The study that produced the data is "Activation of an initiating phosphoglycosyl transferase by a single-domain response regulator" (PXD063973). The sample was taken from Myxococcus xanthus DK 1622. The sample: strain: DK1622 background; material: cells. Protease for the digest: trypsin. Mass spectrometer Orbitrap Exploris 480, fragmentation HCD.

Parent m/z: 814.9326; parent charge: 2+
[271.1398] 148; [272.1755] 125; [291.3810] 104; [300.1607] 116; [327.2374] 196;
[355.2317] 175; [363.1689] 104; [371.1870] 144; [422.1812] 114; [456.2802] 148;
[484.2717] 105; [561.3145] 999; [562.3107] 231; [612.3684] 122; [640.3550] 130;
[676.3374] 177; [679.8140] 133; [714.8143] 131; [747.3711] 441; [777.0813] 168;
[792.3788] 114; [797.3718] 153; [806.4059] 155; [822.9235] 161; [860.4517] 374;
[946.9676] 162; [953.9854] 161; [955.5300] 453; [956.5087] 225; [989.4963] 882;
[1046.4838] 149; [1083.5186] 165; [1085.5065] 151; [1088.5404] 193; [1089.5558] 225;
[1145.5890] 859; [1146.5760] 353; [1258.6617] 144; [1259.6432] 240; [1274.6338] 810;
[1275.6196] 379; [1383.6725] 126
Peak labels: 561.3145: y5+; 676.3374: y6+; 747.3711: y7+; 860.4517: y8+; 989.4963: y9+; 1145.5890: y11+; 1274.6338: y12+; 355.2317: b4+; 484.2717: b5+; 640.3550: b7+; 327.2374: a4+; 456.2802: a5+; 612.3684: a7+; 806.4059: parent-NH3++
Candidate peptides:
1. AGLIEGVELADPAAFR 90%
Modified residues: none
Chemical formula: C73H117N19O23
Calculated monoisotopic mass: 1627.8570 Da
Error: -3.9 ppm
Cleavages seen: 7 of 15
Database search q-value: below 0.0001
Protein: Polyketide synthase type I (MXAN_4301, Q1D4E7)
Location: 89-104
Observed mass: 1627.851 Da
Residues the ladder does not order: A1-I4, G6-V7, P12-R16